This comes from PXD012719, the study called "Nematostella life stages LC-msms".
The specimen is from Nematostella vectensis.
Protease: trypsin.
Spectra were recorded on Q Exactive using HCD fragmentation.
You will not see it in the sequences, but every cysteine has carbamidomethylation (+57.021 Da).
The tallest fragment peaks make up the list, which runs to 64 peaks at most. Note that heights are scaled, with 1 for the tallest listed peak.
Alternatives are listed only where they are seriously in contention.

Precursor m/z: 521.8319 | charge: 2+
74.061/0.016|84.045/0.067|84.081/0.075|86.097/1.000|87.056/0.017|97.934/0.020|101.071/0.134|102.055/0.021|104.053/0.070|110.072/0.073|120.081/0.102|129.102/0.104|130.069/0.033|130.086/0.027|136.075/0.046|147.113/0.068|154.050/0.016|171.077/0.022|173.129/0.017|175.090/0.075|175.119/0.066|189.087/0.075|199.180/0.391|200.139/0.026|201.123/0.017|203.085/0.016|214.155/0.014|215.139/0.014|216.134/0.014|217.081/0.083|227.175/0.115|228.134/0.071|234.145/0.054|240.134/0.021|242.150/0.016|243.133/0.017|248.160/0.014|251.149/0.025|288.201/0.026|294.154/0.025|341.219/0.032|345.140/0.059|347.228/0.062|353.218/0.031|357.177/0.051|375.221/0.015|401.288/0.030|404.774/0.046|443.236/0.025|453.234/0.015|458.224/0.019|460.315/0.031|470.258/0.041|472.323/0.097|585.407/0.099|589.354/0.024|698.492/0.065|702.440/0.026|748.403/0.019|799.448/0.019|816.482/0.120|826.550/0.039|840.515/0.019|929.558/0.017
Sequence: IINLEILSK (prob. 90%)
Modifications: none | Calculated mass: 1041.6434 Da | Precursor error: +5.6 ppm | Backbone bonds with an ion: 8 of 8 | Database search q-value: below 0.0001 | Observed mass: 1041.649 Da | Order not fixed by the main ion series: none
Fragment ions: y1 (147.113) | y2 (234.145) | y3 (347.228) | y4 (460.315) | y5 (589.354) | y6 (702.440) | y7 (816.482) | y8 (929.558) | b2 (227.175) | b3 (341.219) | y1-H2O (129.102) | y1-NH3 (130.086) | y2-H2O (216.134) | y7-NH3 (799.448) | a2 (199.180) | int(LS-CO) (173.129) | int(IN-CO) (200.139) | int(LS) (201.123) | int(LE-CO) (215.139) | int(IN) (228.134) | int(LE) (243.133) | int(NLE) (357.177) | int(INLE) (470.258) | Imm-E-H2O (84.045) | Imm-K-NH3 (84.081) | Imm-L/I (86.097) | Imm-N (87.056) | Imm-E (102.055)